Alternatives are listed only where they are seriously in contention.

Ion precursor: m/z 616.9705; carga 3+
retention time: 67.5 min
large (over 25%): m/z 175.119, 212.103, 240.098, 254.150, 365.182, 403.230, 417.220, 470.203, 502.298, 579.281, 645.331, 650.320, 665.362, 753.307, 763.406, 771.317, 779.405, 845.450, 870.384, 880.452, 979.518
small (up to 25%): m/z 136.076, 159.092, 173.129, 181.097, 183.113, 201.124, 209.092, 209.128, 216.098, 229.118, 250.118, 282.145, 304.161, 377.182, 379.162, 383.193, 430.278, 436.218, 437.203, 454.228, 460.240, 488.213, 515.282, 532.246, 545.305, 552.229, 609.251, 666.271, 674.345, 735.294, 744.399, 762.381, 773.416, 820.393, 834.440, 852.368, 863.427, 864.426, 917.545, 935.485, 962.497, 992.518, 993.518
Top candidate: EPLDDGGSVVTNYVVER
Conf.: confident
PTMs: none | Chemical formula: C79H125N21O30 | Calculated mass: 1847.8901 Da | Share of listed intensity explained: 49% | Bonds covered: 9 of 16 | Protein match: Titin (Ttn, A2ASS6) | Observed mass: 1847.890 Da
Marked peaks:
136.08 → imm(Y)
173.13 → int(VT-28)
175.12 → y1
183.11 → int(VT-18)
201.12 → int(VT)
209.09 → b2-18
216.10 → int(TN)
229.12 → int(LD)
304.16 → y2
377.18 → int(NYV)
379.16 → int(TNY)
403.23 → y3
437.20 → b4-18
502.30 → y4
552.23 → b5-18
609.25 → b6-18
665.36 → y5
666.27 → b7-18
753.31 → b8-18
762.38 → y6-17
771.32 → b8
779.41 → y6
852.37 → b9-18
863.43 → y7-17
870.38 → b9
880.45 → y7
962.50 → y8-17
979.52 → y8

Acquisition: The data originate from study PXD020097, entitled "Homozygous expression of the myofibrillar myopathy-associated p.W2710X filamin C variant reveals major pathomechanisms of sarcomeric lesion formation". Material from Mus musculus was analysed. The protein sample was treated with trypsin for digestion. Note that the instrument was Q Exactive.